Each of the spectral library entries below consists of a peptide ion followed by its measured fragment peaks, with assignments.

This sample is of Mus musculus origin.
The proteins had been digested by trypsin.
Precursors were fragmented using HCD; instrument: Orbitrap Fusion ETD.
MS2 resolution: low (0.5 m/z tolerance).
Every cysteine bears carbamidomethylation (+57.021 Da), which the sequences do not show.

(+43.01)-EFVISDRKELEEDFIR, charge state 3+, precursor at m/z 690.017
120.19	5	immonium F
129.10	7	?
145.02	6	?
173.04	25	b1
175.08	6	y1
219.14	4	?
229.07	5	?
249.14	3	?
320.11	23	b2
321.07	4	?
328.17	7	?
391.15	3	a3
419.23	11	b3
435.28	8	y3
441.23	4	?
512.16	3	?
513.07	4	?
545.07	3	?
550.61	11	y13^3
551.46	3	?
583.93	12	y14^3
632.99	17	y15^3
668.10	15	y10^2
668.97	4	?
670.03	21	?
673.23	4	?
675.97	13	?
676.77	3	?
679.41	6	y5
681.47	7	?
682.43	5	?
684.63	15	?
685.37	3	?
708.53	3	?
725.60	10	y11^2
760.35	6	?
769.15	62	y12^2
769.95	11	?
779.50	4	?
780.38	5	?
787.51	3	?
802.71	3	?
808.41	6	y6
809.40	3	y6 isotope
816.67	9	?
817.57	5	?
825.69	100	y13^2
826.48	24	?
850.44	4	?
851.45	4	?
856.49	4	?
866.20	3	?
867.13	3	?
875.30	47	y14^2
876.06	13	?
914.44	3	?
921.52	10	y7
922.47	6	y7 isotope
939.75	3	?
948.77	37	y15^2
949.50	13	?
994.76	3	?
1034.58	3	?
1035.54	5	?
Assignment confidence: 0.90